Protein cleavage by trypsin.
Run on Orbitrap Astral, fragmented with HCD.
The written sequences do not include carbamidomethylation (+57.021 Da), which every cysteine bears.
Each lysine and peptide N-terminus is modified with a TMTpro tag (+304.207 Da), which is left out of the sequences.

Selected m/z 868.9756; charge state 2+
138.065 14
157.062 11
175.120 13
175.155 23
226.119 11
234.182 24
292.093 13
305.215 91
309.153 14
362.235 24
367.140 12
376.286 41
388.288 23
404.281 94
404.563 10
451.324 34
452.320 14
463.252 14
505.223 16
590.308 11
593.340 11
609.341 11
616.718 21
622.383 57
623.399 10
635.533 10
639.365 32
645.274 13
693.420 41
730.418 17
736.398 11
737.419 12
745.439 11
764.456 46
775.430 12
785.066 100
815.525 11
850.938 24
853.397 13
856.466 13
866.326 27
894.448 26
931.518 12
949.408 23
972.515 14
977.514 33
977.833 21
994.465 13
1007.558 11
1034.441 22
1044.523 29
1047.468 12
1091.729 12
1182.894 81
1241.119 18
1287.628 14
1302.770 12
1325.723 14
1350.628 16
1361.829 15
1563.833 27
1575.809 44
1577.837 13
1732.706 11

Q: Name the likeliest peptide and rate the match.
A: VYYNEAAGNK
Certainty: confident
Could also be: none in contention

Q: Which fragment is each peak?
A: [(305.215, "intact tag"), (376.286, "a1"), (404.281, "b1"), (451.324, "y1"), (622.383, "y3"), (693.420, "y4"), (730.418, "b3"), (764.456, "y5"), (1007.558, "y7"), (1044.523, "b6")]

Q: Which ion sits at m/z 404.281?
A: m/z 404.281, ion b1, the first residue (V), charge 1+.